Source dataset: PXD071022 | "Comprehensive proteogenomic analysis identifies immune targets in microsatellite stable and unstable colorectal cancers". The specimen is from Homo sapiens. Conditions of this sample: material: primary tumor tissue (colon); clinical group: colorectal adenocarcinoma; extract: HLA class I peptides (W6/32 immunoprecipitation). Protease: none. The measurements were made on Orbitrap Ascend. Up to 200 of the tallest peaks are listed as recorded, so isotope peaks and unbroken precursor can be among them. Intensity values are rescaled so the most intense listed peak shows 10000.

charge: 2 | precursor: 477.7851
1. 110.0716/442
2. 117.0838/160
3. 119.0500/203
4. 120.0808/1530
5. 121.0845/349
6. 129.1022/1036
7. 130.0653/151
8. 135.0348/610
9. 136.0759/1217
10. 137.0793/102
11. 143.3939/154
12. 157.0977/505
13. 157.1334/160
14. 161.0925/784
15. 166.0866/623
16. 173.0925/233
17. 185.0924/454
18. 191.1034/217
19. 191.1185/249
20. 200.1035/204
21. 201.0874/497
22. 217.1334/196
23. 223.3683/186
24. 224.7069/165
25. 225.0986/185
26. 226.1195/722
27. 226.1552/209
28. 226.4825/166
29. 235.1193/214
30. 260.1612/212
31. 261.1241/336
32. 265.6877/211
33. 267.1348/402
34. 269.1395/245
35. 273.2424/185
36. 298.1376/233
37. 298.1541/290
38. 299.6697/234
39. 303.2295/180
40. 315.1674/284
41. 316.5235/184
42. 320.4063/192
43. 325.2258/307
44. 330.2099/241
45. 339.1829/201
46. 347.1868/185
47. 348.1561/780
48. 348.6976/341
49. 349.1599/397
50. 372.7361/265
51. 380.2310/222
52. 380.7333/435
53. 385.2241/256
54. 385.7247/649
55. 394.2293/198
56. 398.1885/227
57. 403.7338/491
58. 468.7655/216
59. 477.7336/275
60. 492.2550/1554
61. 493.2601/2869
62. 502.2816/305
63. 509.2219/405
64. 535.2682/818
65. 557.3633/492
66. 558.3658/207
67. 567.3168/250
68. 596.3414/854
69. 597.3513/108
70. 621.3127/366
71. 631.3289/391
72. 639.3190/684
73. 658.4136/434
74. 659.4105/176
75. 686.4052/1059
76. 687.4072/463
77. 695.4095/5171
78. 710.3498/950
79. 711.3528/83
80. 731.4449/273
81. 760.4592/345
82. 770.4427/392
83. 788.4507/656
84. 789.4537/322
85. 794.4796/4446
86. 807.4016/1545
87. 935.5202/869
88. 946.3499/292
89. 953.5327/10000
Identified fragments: y2 = 161.0925, b2 = 226.1552, y3 = 260.1612, b3 = 325.2258, PVEAAV internal = 567.3168, b6 = 596.3414, b7 = 695.4095, b8 = 794.4796
Suggested sequence: KPVEAAVVAA (99%)
Chemical formula: C43H75N11O13 | Explained intensity: 21% | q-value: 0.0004 | Protein's organism: Homo sapiens | Neutral mass: 953.556 Da | Order not fixed by the main ion series: K1-P2, E4-A6